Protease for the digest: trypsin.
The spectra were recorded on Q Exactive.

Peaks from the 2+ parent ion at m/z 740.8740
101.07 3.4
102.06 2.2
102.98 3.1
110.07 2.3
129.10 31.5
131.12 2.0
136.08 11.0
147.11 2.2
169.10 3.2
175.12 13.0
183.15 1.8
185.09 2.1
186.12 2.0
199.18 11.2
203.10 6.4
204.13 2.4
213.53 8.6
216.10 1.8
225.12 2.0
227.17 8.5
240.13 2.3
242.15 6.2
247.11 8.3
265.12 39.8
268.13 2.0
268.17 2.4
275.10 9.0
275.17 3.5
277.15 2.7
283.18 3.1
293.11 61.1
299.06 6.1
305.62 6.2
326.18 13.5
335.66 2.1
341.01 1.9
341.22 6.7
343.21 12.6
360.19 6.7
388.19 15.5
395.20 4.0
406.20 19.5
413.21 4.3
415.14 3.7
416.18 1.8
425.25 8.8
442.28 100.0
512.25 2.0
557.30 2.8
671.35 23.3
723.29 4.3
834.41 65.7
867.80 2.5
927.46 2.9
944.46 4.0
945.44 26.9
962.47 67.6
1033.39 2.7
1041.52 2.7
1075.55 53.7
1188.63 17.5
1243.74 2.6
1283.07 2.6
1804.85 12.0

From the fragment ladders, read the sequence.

Neutral precursor mass: 1479.733 Da, from m/z 740.8740 at charge 2+.

Series: y; read from: C-terminus; start: water plus a proton (19.018):
y1 175.12: +156.10 = R
y(n) 442.28: +267.16 = a gap that this step does not resolve
y(n) 557.30: +115.02 = D
y(n) 671.35: +114.05 = N
y(n) 834.41: +163.06 = Y
y(n) 962.47: +128.06 = Q
y(n) 1075.55: +113.08 = L/I
y(n) 1188.63: +113.08 = L/I
Remainder from the last y ion to MH+: 292.11 = a gap that could be E + Y

Start at 1.007 (a proton) and follow the b series from the N-terminus:
b2 293.11: +292.10 = a gap that could be E + Y
b3 406.20: +113.09 = L/I

So far the sequence reads {292.10}LLQYND{267.16}R, with masses in place of the unread parts. L stands for leucine or isoleucine, which have the same mass.

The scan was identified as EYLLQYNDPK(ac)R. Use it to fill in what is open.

292.10 Da is EY, whose residues add up to 292.106.
267.16 Da is PK(ac), whose residues add up to 267.158.
Total: 1479.736 Da calculated, 1479.733 Da from the precursor.

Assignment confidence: 99%
Annotation: {"immonium Q": 101.07, "a1": 102.06, "immonium Y": 136.08, "y1": 175.12, "int. LL-CO": 199.18, "int. LL": 227.17, "int. LQ": 242.15, "a2": 265.12, "int. PK(ac)": 268.17, "b2-H2O": 275.10, "int. YL": 277.15, "b2": 293.11, "b3-H2O": 388.19, "b3": 406.20, "y3-NH3": 425.25, "y3": 442.28, "y4": 557.30, "y5": 671.35, "y6": 834.41, "y7-H2O": 944.46, "y7-NH3": 945.44, "y7": 962.47, "y8": 1075.55, "y9": 1188.63}